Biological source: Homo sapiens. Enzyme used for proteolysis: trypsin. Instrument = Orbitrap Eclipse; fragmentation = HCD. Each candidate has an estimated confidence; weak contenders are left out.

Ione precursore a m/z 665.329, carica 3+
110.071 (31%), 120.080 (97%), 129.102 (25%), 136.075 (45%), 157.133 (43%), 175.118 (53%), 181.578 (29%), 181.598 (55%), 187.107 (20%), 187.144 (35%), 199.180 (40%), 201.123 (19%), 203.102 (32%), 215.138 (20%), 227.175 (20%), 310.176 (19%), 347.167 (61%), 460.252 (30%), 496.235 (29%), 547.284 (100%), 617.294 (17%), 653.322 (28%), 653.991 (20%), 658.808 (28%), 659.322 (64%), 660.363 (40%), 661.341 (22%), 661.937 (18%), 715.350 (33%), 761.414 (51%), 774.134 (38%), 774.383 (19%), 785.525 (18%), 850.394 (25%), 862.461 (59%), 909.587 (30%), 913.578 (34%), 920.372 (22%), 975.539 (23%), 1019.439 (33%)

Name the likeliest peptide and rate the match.
ALGSDVDM[+15.9949]DVLTTLSLGDR, 99%

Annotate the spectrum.
175.118 = y1 +R, 347.167 = y3 +GD, 460.252 = y4 +L, 547.284 = y5 +S, 660.363 = y6 +L, 761.414 = y7 +T, 862.461 = y8 +T, 975.539 = y9 +L, 920.372 = b9, 1019.439 = b10 +V, 157.133 = a2, 659.322 = precursor-H2O+++, 187.144 = LT-CO internal, 201.123 = LS internal, 203.102 = TT internal, 215.138 = LT internal

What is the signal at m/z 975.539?
At m/z 975.539: y9, corresponding to the last 9 residues (LTTLSLGDR), charge 1+.